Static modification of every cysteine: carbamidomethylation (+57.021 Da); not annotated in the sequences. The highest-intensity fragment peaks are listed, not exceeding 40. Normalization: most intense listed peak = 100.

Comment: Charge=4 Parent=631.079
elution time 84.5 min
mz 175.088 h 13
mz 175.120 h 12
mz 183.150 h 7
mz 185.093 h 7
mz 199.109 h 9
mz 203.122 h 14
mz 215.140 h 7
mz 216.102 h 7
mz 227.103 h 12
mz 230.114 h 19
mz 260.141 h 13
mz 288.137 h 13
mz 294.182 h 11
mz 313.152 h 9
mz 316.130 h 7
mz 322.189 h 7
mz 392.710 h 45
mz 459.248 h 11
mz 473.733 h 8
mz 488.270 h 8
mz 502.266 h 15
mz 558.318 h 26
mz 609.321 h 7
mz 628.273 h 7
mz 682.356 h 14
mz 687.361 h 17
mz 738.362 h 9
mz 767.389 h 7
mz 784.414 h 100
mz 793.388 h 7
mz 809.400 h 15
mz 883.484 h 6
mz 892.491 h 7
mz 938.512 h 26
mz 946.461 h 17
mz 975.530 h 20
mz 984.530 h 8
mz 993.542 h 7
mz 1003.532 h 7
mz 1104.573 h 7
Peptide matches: {"TGATWEPLGREEPLTVPEVHFR": "90%"}
Modified residues: none; Chemical formula: C114H173N31O34; Calculated monoisotopic mass: 2520.2761 Da; Backbone bonds with an ion: 10 of 21; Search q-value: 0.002; Observed mass: 2520.287 Da; Termini: one end was not made by the enzyme; Residues whose order the peaks leave open: T1-A3, T4-E6, P7-L14
Peak annotations: 784.414 y6 | 392.710 y6(2+) | 558.318 y4 | 938.512 y16(2+) | 230.114 b3 | 687.361 y5 | 682.356 PLGREE internal | 288.137 TW internal | 260.141 TW-28 internal | 227.103 EP internal | 175.120 y1 | 459.248 y3 | 199.109 EP-28 internal | 313.152 b4-18 | 984.530 y8 | 322.189 y2 | 215.140 LT internal | 628.273 b6-18 | 316.130 WE internal | 767.389 y6-17 | 883.484 y7

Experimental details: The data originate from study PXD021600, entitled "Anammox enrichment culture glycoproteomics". Species in the dataset: Candidatus Kuenenia stuttgartensis and Candidatus Brocadia sapporoensis. Experimental condition: material: enrichment culture biomass. Protease: trypsin. MS instrument: Q Exactive | fragmentation: HCD.